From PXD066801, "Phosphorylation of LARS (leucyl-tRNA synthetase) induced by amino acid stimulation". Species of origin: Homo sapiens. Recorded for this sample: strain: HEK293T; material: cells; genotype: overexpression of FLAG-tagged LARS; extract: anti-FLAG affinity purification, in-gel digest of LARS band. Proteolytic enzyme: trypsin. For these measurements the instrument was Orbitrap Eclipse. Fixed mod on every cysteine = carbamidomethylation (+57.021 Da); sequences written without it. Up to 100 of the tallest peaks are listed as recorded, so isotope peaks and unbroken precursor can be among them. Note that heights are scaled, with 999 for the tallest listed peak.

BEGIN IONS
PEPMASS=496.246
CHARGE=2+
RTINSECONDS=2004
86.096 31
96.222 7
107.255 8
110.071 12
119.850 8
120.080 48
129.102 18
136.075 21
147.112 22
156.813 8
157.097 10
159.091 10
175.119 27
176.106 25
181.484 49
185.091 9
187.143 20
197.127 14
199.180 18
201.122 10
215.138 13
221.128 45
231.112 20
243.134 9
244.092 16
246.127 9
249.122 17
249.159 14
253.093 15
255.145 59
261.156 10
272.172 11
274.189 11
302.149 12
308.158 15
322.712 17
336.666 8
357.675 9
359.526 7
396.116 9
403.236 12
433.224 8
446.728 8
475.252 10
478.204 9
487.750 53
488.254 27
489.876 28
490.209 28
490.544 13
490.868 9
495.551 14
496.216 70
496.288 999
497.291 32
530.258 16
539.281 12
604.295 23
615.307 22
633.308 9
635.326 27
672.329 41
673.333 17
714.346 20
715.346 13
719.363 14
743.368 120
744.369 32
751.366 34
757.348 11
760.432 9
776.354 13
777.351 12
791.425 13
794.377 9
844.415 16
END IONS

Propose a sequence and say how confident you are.
FTAGPDEVR
Estimated probability: 99%

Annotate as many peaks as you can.
F immonium 120.080
y1 175.119
a2 221.128
b2-H2O 231.112
b2 249.122
y2 274.189
b3-H2O 302.149
y5^2+ 308.158
y6^2+ 336.666
y5 615.307
y6 672.329
y6 isotope 673.333
y7 743.368
y7 isotope 744.369
y8 844.415

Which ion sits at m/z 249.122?
Peak m/z 249.122 -> b2: the first 2 residues (FT), charge 1+.